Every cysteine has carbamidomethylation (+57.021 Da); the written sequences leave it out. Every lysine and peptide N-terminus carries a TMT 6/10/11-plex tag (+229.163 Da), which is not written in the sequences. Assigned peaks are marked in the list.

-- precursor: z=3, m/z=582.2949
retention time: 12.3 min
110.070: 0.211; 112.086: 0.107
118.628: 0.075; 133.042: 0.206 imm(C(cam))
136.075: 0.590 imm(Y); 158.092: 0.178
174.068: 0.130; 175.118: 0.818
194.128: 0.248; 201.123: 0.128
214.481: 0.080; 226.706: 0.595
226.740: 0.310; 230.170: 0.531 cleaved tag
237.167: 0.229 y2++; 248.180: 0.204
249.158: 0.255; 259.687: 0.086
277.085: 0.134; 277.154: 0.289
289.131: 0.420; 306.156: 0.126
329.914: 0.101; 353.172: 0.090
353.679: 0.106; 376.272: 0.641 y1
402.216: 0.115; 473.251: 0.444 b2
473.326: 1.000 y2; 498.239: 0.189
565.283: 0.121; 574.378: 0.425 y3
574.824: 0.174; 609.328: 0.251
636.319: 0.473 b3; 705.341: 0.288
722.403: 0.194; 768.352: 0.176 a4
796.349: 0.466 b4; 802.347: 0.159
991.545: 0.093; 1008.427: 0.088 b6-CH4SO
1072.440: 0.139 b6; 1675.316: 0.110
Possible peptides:
  NEYCM[+15.9949]EVTPK: 0.90
Modified residues: oxidation on M5
Explained intensity: 46%
Cleavages seen: 7 of 9
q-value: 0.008
Observed mass: 1743.863 Da
Order not fixed by the main ion series: N1-E2, M5-E6

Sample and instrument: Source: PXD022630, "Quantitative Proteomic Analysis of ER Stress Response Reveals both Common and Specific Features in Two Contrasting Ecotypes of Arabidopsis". Sample organism: Arabidopsis thaliana. Experimental condition: material: whole seedlings. Proteins were digested with trypsin. The fragmentation method was HCD, and the measurements were made on Q Exactive.